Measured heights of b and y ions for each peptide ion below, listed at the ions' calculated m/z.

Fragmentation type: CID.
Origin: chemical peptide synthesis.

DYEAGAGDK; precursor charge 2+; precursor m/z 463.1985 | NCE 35
* 147.113 [36] "y1"
* 224.114 [4] "y5^2"
* 262.140 [31] "y2"
* 279.098 [366] "b2"
* 319.161 [81] "y3"
* 324.153 [13] "y7^2"
* 390.198 [127] "y4"
* 405.685 [65] "y8^2"
* 408.140 [241] "b3"
* 447.220 [312] "y5"
* 479.177 [104] "b4"
* 518.257 [586] "y6"
* 536.199 [69] "b5"
* 607.236 [45] "b6"
* 647.299 [999] "y7"
* 664.257 [94] "b7"
* 779.284 [43] "b8"
* 810.363 [3] "y8"

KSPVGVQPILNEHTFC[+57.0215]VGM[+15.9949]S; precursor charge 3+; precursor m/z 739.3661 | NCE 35
* 216.134 [1] "b2"
* 235.142 [15] "b5^2"
* 253.085 [21] "y2"
* 310.107 [124] "y3"
* 313.187 [1] "b3"
* 348.706 [3] "b7^2"
* 397.232 [4] "b8^2"
* 409.175 [42] "y4"
* 412.255 [4] "b4"
* 453.774 [7] "b9^2"
* 469.277 [4] "b5"
* 477.694 [1] "y8^2"
* 510.316 [13] "b10^2"
* 542.215 [1] "y9^2"
* 567.338 [12] "b11^2"
* 568.345 [21] "b6"
* 569.206 [67] "y5"
* 599.237 [7] "y10^2"
* 631.859 [17] "b12^2"
* 655.779 [314] "y11^2"
* 696.404 [34] "b7"
* 700.388 [33] "b13^2"
* 712.321 [232] "y12^2"
* 716.274 [10] "y6"
* 750.912 [27] "b14^2"
* 760.847 [32] "y13^2"
* 793.457 [2] "b8"
* 817.322 [14] "y7"
* 824.446 [278] "b15^2"
* 824.877 [278] "y14^2"
* 902.921 [10] "y16^2"
* 904.462 [455] "b16^2"
* 906.541 [25] "b9"
* 952.456 [4] "y17^2"
* 953.996 [999] "b17^2"
* 954.381 [999] "y8"
* 982.507 [785] "b18^2"
* 1000.982 [9] "y18^2"
* 1019.625 [9] "b10"
* 1044.498 [14] "y19^2"
* 1056.024 [67] "b19^2"
* 1083.423 [5] "y9"
* 1133.668 [3] "b11"
* 1197.466 [14] "y10"
* 1262.710 [2] "b12"
* 1310.550 [7] "y11"
* 1399.769 [1] "b13"
* 1423.634 [1] "y12"
* 1500.817 [1] "b14"
* 1520.687 [1] "y13"

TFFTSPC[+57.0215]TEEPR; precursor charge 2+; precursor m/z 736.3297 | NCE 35
* 249.123 [77] "b2"
* 272.172 [90] "y2"
* 396.171 [91] "y6^2"
* 396.192 [91] "b3"
* 401.214 [64] "y3"
* 444.698 [26] "y7^2"
* 488.214 [48] "y8^2"
* 497.239 [90] "b4"
* 530.257 [64] "y4"
* 538.737 [17] "y9^2"
* 584.271 [133] "b5"
* 612.272 [639] "y10^2"
* 631.305 [46] "y5"
* 681.324 [12] "b6"
* 685.806 [13] "y11^2"
* 791.335 [23] "y6"
* 841.355 [16] "b7"
* 888.388 [999] "y7"
* 942.403 [13] "b8"
* 975.420 [399] "y8"
* 1071.445 [58] "b9"
* 1076.468 [291] "y9"
* 1200.488 [84] "b10"
* 1223.536 [152] "y10"
* 1297.541 [4] "b11"
* 1370.604 [1] "y11"

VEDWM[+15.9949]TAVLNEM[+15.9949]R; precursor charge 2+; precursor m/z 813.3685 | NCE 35
* 229.118 [3] "b2"
* 322.154 [65] "y2"
* 344.145 [33] "b3"
* 451.197 [115] "y3"
* 475.242 [5] "y8^2"
* 530.225 [38] "b4"
* 565.240 [615] "y4"
* 641.800 [136] "y10^2"
* 677.260 [143] "b5"
* 678.324 [999] "y5"
* 699.313 [110] "y11^2"
* 763.834 [41] "y12^2"
* 777.392 [579] "y6"
* 778.308 [242] "b6"
* 848.429 [252] "y7"
* 849.345 [297] "b7"
* 948.413 [392] "b8"
* 949.477 [513] "y8"
* 1061.497 [268] "b9"
* 1096.513 [214] "y9"
* 1175.540 [74] "b10"
* 1282.592 [27] "y10"
* 1304.583 [42] "b11"
* 1397.619 [56] "y11"
* 1451.618 [35] "b12"
* 1526.661 [2] "y12"

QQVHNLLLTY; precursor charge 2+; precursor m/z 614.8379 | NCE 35
* 182.081 [52] "y1"
* 257.124 [9] "b2"
* 283.129 [603] "y2"
* 304.151 [2] "b5^2"
* 356.193 [8] "b3"
* 360.693 [14] "b6^2"
* 396.213 [153] "y3"
* 417.235 [103] "b7^2"
* 437.245 [1] "y7^2"
* 473.777 [319] "b8^2"
* 493.252 [47] "b4"
* 509.297 [48] "y4"
* 524.301 [999] "b9^2"
* 550.809 [4] "y9^2"
* 607.295 [26] "b5"
* 622.381 [2] "y5"
* 720.379 [90] "b6"
* 736.424 [11] "y6"
* 833.463 [389] "b7"
* 873.483 [15] "y7"
* 946.547 [855] "b8"
* 972.551 [18] "y8"
* 1047.595 [35] "b9"
* 1100.610 [1] "y9"

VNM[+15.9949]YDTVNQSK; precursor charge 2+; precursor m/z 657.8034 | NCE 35
* 214.119 [105] "b2"
* 234.145 [140] "y2"
* 288.161 [1] "y5^2"
* 361.154 [256] "b3"
* 362.203 [127] "y3"
* 476.246 [829] "y4"
* 524.217 [177] "b4"
* 551.248 [798] "y9^2"
* 575.315 [223] "y5"
* 608.269 [818] "y10^2"
* 639.244 [278] "b5"
* 676.362 [462] "y6"
* 740.292 [81] "b6"
* 791.389 [732] "y7"
* 839.360 [275] "b7"
* 953.403 [88] "b8"
* 954.453 [999] "y8"
* 1081.462 [187] "b9"
* 1101.488 [441] "y9"
* 1168.494 [69] "b10"
* 1215.531 [11] "y10"

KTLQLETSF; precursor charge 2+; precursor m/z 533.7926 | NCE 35
* 166.086 [341] "y1"
* 230.150 [33] "b2"
* 236.150 [5] "b4^2"
* 253.118 [488] "y2"
* 343.234 [122] "b3"
* 354.166 [517] "y3"
* 407.737 [11] "b7^2"
* 451.253 [116] "b8^2"
* 471.293 [432] "b4"
* 483.209 [589] "y4"
* 584.377 [834] "b5"
* 596.293 [457] "y5"
* 713.419 [895] "b6"
* 724.351 [168] "y6"
* 814.467 [663] "b7"
* 837.435 [66] "y7"
* 901.499 [999] "b8"
* 938.483 [10] "y8"

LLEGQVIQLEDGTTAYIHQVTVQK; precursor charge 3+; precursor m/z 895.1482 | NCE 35
* 275.171 [8] "y2"
* 356.218 [24] "b3"
* 374.240 [8] "y3"
* 413.239 [12] "b4"
* 420.240 [9] "y7^2"
* 475.287 [23] "y4"
* 541.298 [34] "b5"
* 558.314 [16] "y9^2"
* 574.356 [11] "y5"
* 593.833 [8] "y10^2"
* 640.366 [107] "b6"
* 644.356 [18] "y11^2"
* 694.880 [17] "y12^2"
* 702.414 [22] "y6"
* 723.391 [67] "y13^2"
* 753.451 [81] "b7"
* 780.904 [90] "y14^2"
* 839.473 [83] "y7"
* 845.426 [207] "y15^2"
* 881.509 [35] "b8"
* 901.968 [116] "y16^2"
* 952.557 [31] "y8"
* 965.997 [432] "y17^2"
* 991.515 [13] "b18^2"
* 994.593 [35] "b9"
* 1022.539 [999] "y18^2"
* 1055.544 [13] "b19^2"
* 1072.073 [486] "y19^2"
* 1115.621 [37] "y9"
* 1123.636 [23] "b10"
* 1136.103 [67] "y20^2"
* 1155.602 [44] "b21^2"
* 1164.613 [496] "y21^2"
* 1186.658 [23] "y10"
* 1229.135 [589] "y22^2"
* 1238.663 [12] "b11"
* 1285.677 [24] "y23^2"
* 1287.706 [19] "y11"
* 1295.684 [1] "b12"
* 1388.753 [4] "y12"
* 1396.732 [2] "b13"
* 1445.775 [31] "y13"
* 1497.780 [1] "b14"
* 1560.802 [4] "y14"
* 1568.817 [5] "b15"
* 1689.844 [3] "y15"
* 1802.928 [4] "y16"
* 1844.964 [1] "b17"
* 1930.987 [1] "y17"

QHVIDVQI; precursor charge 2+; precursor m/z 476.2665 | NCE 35
* 260.160 [123] "y2"
* 266.125 [8] "b2"
* 297.156 [2] "b5^2"
* 346.690 [136] "b6^2"
* 359.229 [30] "y3"
* 365.193 [22] "b3"
* 410.719 [999] "b7^2"
* 412.237 [21] "y7^2"
* 587.340 [13] "y5"
* 593.304 [45] "b5"
* 686.408 [9] "y6"
* 692.373 [264] "b6"
* 820.431 [315] "b7"
* 823.467 [2] "y7"

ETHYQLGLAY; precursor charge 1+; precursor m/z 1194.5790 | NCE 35
* 366.202 [3] "y3"
* 368.156 [13] "b3"
* 423.224 [3] "y4"
* 531.220 [48] "b4"
* 536.308 [8] "y5"
* 659.278 [117] "b5"
* 664.366 [46] "y6"
* 772.362 [226] "b6"
* 827.430 [28] "y7"
* 829.384 [177] "b7"
* 942.468 [614] "b8"
* 964.489 [113] "y8"
* 1013.505 [999] "b9"
* 1065.536 [44] "y9"

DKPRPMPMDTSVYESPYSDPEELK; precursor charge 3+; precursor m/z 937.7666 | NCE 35
* 308.171 [1] "y5^2"
* 341.182 [1] "b3"
* 363.192 [2] "b6^2"
* 389.239 [12] "y3"
* 409.201 [1] "y7^2"
* 477.238 [11] "b8^2"
* 490.732 [6] "y8^2"
* 497.283 [14] "b4"
* 518.282 [6] "y4"
* 534.752 [32] "b9^2"
* 539.259 [73] "y9^2"
* 582.775 [62] "y10^2"
* 585.276 [27] "b10^2"
* 594.336 [6] "b5"
* 615.335 [405] "y5"
* 628.792 [58] "b11^2"
* 647.296 [7] "y11^2"
* 678.326 [275] "b12^2"
* 725.376 [48] "b6"
* 728.828 [34] "y12^2"
* 730.362 [64] "y6"
* 759.858 [280] "b13^2"
* 778.362 [14] "y13^2"
* 817.394 [113] "y7"
* 822.429 [5] "b7"
* 824.379 [756] "b14^2"
* 867.895 [999] "b15^2"
* 872.402 [35] "y15^2"
* 916.421 [51] "b16^2"
* 929.915 [1] "y16^2"
* 953.470 [17] "b8"
* 980.457 [79] "y8"
* 995.435 [9] "y17^2"
* 997.953 [89] "b17^2"
* 1041.469 [120] "b18^2"
* 1043.962 [91] "y18^2"
* 1068.496 [82] "b9"
* 1077.510 [830] "y9"
* 1098.982 [566] "b19^2"
* 1109.482 [6] "y19^2"
* 1147.509 [20] "b20^2"
* 1158.008 [18] "y20^2"
* 1164.542 [469] "y10"
* 1169.544 [15] "b10"
* 1212.030 [63] "b21^2"
* 1236.059 [6] "y21^2"
* 1256.576 [15] "b11"
* 1276.551 [193] "b22^2"
* 1284.585 [58] "y22^2"
* 1293.584 [190] "y11"
* 1333.094 [159] "b23^2"
* 1348.633 [3] "y23^2"
* 1355.645 [84] "b12"
* 1456.648 [209] "y12"
* 1518.708 [17] "b13"
* 1555.716 [16] "y13"
* 1642.748 [8] "y14"
* 1647.750 [22] "b14"
* 1734.783 [16] "b15"
* 1743.796 [17] "y15"
* 1858.823 [1] "y16"

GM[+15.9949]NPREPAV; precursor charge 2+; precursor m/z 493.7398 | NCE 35
* 189.123 [34] "y2"
* 205.064 [174] "b2"
* 286.164 [155] "y5^2"
* 286.176 [155] "y3"
* 319.107 [121] "b3"
* 334.690 [4] "y6^2"
* 351.155 [16] "b6^2"
* 391.711 [77] "y7^2"
* 399.682 [176] "b7^2"
* 415.219 [66] "y4"
* 416.160 [88] "b4"
* 435.200 [999] "b8^2"
* 465.229 [354] "y8^2"
* 571.320 [60] "y5"
* 572.261 [68] "b5"
* 668.373 [404] "y6"
* 701.304 [210] "b6"
* 782.416 [364] "y7"
* 798.356 [36] "b7"
* 869.393 [118] "b8"
* 929.451 [6] "y8"